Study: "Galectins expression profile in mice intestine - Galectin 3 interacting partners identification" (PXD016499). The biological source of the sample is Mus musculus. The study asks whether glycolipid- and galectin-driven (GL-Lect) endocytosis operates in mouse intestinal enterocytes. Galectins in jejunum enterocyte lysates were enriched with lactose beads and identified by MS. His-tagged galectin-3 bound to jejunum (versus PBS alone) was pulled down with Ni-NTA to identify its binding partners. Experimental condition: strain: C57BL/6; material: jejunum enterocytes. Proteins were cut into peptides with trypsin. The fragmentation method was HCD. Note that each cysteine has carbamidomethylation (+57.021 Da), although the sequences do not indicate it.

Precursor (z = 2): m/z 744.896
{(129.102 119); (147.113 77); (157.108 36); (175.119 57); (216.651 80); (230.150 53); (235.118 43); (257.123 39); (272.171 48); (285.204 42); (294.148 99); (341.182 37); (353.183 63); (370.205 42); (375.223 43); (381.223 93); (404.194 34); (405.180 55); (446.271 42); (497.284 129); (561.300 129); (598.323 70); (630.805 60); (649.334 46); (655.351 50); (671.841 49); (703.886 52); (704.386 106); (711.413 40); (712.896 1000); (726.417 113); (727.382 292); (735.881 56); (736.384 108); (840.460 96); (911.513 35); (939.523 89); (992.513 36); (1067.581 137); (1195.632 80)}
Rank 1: RKPDTIEVQQM[+15.9949]K
ID confidence: 99%
Calculated monoisotopic mass: 1487.7766 Da
Explained intensity: 63%
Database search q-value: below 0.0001
Observed mass: 1487.777 Da
Fragment ions:
y1-H2O: 129.102
y1: 147.113
y2-CH4SO: 230.150
b2: 285.204
y2: 294.148
internal KPD: 341.182
y3-H2O: 404.194
y3-NH3: 405.180
b4: 497.284
b5: 598.323
y5: 649.334
b11++: 671.841
b6: 711.413
precursor-CH4SO++: 712.896
precursor-H2O++: 735.881
precursor-NH3++: 736.384
b7: 840.460
b8: 939.523
y8: 992.513
b9: 1067.581
b10: 1195.632